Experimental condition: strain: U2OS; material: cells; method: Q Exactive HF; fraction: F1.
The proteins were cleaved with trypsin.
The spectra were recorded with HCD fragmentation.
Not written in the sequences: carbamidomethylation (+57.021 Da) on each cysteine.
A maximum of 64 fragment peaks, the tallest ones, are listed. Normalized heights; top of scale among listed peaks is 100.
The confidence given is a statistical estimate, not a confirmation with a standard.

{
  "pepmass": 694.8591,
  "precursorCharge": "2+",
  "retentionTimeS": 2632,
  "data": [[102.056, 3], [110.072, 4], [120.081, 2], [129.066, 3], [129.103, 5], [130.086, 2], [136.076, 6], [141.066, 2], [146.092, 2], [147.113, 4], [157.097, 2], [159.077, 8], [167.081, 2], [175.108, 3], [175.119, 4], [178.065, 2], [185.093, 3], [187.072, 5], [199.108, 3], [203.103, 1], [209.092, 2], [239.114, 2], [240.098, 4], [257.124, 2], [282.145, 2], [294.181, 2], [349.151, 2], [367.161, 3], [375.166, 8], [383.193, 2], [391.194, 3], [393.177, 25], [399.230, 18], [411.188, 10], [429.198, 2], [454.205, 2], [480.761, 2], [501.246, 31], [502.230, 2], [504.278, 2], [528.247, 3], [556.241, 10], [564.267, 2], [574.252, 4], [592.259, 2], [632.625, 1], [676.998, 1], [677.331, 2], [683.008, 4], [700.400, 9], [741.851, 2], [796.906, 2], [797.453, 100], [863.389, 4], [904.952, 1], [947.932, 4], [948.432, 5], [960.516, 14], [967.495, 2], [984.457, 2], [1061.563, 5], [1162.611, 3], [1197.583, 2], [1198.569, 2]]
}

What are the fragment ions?
175.119 (y1 +R); 391.194 (y3 +SE); 504.278 (y4 +L); 700.400 (y6 +PV); 797.453 (y7 +P); 399.230 (y7(2+)); 960.516 (y8 +Y); 480.761 (y8(2+)); 1061.563 (y9 +T); 1162.611 (y10 +T); 429.198 (b4); 592.259 (b5 +Y); 209.092 (b2-H2O); 411.188 (b4-H2O); 574.252 (b5-H2O); 102.056 (a1); 199.108 (a2); 564.267 (a5); 175.108 (TT-CO internal); 185.093 (TT-H2O internal); 203.103 (TT internal); 294.181 (PPV internal); 136.076 (imm(Y))

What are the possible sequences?
EPTTYPPVLSER (99%)